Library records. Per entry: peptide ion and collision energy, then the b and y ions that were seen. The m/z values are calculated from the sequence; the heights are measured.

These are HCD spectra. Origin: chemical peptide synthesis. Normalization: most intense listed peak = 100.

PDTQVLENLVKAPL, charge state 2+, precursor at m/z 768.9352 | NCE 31
1439.810;0.7 y13+|1324.783;1.0 y12+
1308.716;16.2 b12+|1237.679;2.5 b11+
1223.736;0.8 y11+|1109.584;9.1 b10+
1095.677;2.7 y10+|1010.515;12.0 b9+
996.609;5.8 y9+|897.431;7.3 b8+
883.525;3.5 y8+|783.388;6.3 b7+
754.482;2.3 y7+|703.388;2.5 b13++
654.862;11.5 b12++|654.346;9.1 b6+
640.439;1.2 y6+|619.343;0.6 b11++
541.262;20.6 b5+|527.355;4.8 y5+
442.266;1.4 y8++|442.193;19.8 b4+
428.287;18.3 y4+|314.135;8.9 b3+
300.192;19.7 y3+|229.155;100.0 y2+
213.087;11.9 b2+|132.102;0.4 y1+

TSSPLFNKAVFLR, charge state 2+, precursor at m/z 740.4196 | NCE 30
1305.720;1.1 b12+|1291.752;4.3 y11+
1204.720;21.2 y10+|1192.636;0.4 b11+
1107.667;9.3 y9+|1045.568;1.9 b10+
994.583;30.0 y8+|946.499;2.1 b9+
875.462;0.4 b8+|847.515;27.0 y7+
747.367;0.5 b7+|733.472;12.1 y6+
689.896;10.9 y12++|646.380;48.7 y11++
633.324;1.6 b6+|605.377;20.0 y5+
602.864;100.0 y10++|554.337;5.1 y9++
534.340;7.2 y4+|497.795;7.1 y8++
486.256;3.2 b5+|435.271;8.8 y3+
424.261;0.4 y7++|373.172;2.7 b4+
367.240;0.3 y6++|288.203;2.8 y2+
276.119;1.9 b3+|189.087;4.5 b2+
175.119;10.6 y1+

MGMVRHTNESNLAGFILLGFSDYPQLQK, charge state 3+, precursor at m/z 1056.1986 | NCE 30
1296.658;18.0 y23++|1295.663;16.6 y11+
1182.579;55.0 y10+|1125.557;23.7 y9+
978.489;25.2 y8+|936.466;13.9 b17++
879.924;27.0 b16++|823.382;61.8 b15++
776.430;30.9 y6+|749.848;100.0 b14++
721.337;41.1 b13++|712.338;11.7 b6+
685.819;58.9 b12++|629.277;74.7 b11++
613.367;91.6 y5+|464.218;9.5 b8++
388.255;17.3 y3+|147.113;13.5 y1+

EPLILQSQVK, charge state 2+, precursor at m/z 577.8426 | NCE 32
1025.635;0.4 y9+|928.583;12.6 y8+
815.499;22.9 y7+|781.445;0.1 b7+
702.414;100.0 y6+|694.413;0.4 b6+
589.330;35.5 y5+|566.355;0.6 b5+
513.321;5.1 y9++|464.795;0.6 y8++
461.272;25.6 y4+|453.271;2.1 b4+
374.240;3.2 y3+|351.711;1.6 y6++
340.187;3.6 b3+|246.181;5.4 y2+
227.103;2.4 b2+|147.113;5.9 y1+

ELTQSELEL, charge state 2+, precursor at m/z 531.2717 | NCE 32
930.441;4.5 b8+|801.399;10.3 b7+
688.315;19.3 b6+|559.272;8.9 b5+
472.240;4.6 b4+|374.229;3.5 y3+
344.182;3.7 b3+|261.145;6.7 y2+
243.134;100.0 b2+|132.102;84.6 y1+

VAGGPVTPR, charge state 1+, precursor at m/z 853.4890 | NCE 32
582.325;82.0 b7+|569.341;30.3 y5+
481.277;54.7 b6+|382.208;53.7 b5+
272.172;100.0 y2+|175.119;39.8 y1+

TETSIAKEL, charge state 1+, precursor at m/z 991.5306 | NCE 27
860.436;100.0 b8+|761.440;15.1 y7+
603.298;19.9 b6+|532.261;15.5 b5+
460.277;46.4 y4+|419.177;24.0 b4+
389.239;48.8 y3+

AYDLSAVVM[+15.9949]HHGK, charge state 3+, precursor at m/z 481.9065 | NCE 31
981.493;24.4 y9+|894.461;14.3 y8+
823.424;25.1 y7+|724.356;37.0 y6+
686.838;28.8 y12++|625.287;23.9 y5+
605.306;100.0 y11++|547.792;35.2 y10++
491.250;59.6 y9++|478.252;21.9 y4+
447.734;26.9 y8++|412.216;15.8 y7++
362.682;9.0 y6++|350.135;28.6 b3+
235.108;45.6 b2+|204.134;21.9 y2+
147.113;40.2 y1+

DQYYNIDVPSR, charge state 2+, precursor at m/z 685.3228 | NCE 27
1126.553;37.5 y9+|1011.442;2.8 b8+
963.489;47.6 y8+|912.373;1.6 b7+
800.426;49.4 y7+|797.346;7.2 b6+
686.383;20.0 y6+|684.262;4.0 b5+
627.809;0.2 y10++|573.299;49.0 y5+
570.219;5.2 b4+|563.780;2.3 y9++
482.248;0.4 y8++|458.272;34.1 y4+
407.156;37.0 b3+|359.204;76.5 y3+
262.151;2.1 y2+|244.093;100.0 b2+
175.119;3.2 y1+

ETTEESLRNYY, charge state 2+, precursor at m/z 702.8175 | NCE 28
1275.585;3.6 y10+|1223.554;8.4 b10+
1174.537;58.1 y9+|1073.490;47.5 y8+
1060.491;27.1 b9+|946.448;16.6 b8+
944.447;98.6 y7+|815.405;100.0 y6+
728.373;32.5 y5+|677.262;1.9 b6+
615.289;41.3 y4+|612.281;7.9 b10++
590.230;1.9 b5+|587.772;4.8 y9++
530.749;5.6 b9++|473.727;2.7 b8++
461.188;6.5 b4+|459.187;2.4 y3+
345.145;22.5 y2+|332.145;4.6 b3+
231.098;45.2 b2+|182.081;33.2 y1+

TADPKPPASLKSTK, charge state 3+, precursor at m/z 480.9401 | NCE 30
928.546;48.5 y9+|831.493;5.7 y8+
670.383;22.6 y13++|663.404;10.9 y6+
634.864;46.9 y12++|577.351;100.0 y11++
528.824;12.8 y10++|464.777;82.3 y9++
463.287;2.9 y4+|389.708;2.3 b8++
354.190;7.1 b7++|335.193;4.6 y3+
332.205;6.2 y6++|288.689;2.6 y5++
288.119;34.6 b3+|173.092;48.8 b2+
147.113;6.9 y1+

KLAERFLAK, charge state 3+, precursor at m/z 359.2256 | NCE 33
834.483;80.6 y7+|763.446;38.5 y6+
745.436;11.0 b6+|634.404;20.2 y5+
478.302;5.3 y4+|474.287;49.0 y8++
442.266;7.8 b4+|429.763;4.0 b7++
417.745;44.1 y7++|382.227;3.7 y6++
373.221;4.3 b6++|331.234;6.1 y3+
317.705;4.1 y5++|299.687;5.2 b5++
242.186;4.5 b2+|218.150;53.8 y2+
147.113;100.0 y1+

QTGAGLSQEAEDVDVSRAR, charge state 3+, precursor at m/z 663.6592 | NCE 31
930.956;9.8 y18++|880.432;27.9 y17++
872.411;11.6 b9+|851.921;15.8 y16++
816.403;100.0 y15++|802.453;9.2 y7+
787.892;27.1 y14++|731.350;75.5 y13++
687.834;11.2 y12++|623.805;16.9 y11++
615.310;14.7 b7+|588.358;13.9 y5+
559.283;19.7 y10++|523.765;2.1 y9++
459.244;6.1 y8++|415.194;2.8 b5+
401.730;17.6 y7++|358.172;8.9 b4+
352.196;2.0 y6++|294.682;12.2 y5++
287.135;5.6 b3+|246.156;2.4 y2+
230.114;28.3 b2+|175.119;13.7 y1+

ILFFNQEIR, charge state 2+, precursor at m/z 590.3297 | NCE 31
1066.568;14.7 y8+|953.484;100.0 y7+
806.416;44.6 y6+|659.347;29.7 y5+
545.304;8.8 y4+|533.788;1.7 y8++
477.246;7.4 y7++|417.246;3.5 y3+
403.711;2.9 y6++|374.244;4.8 b3+
330.177;0.3 y5++|288.203;6.0 y2+
227.175;32.6 b2+|175.119;5.5 y1+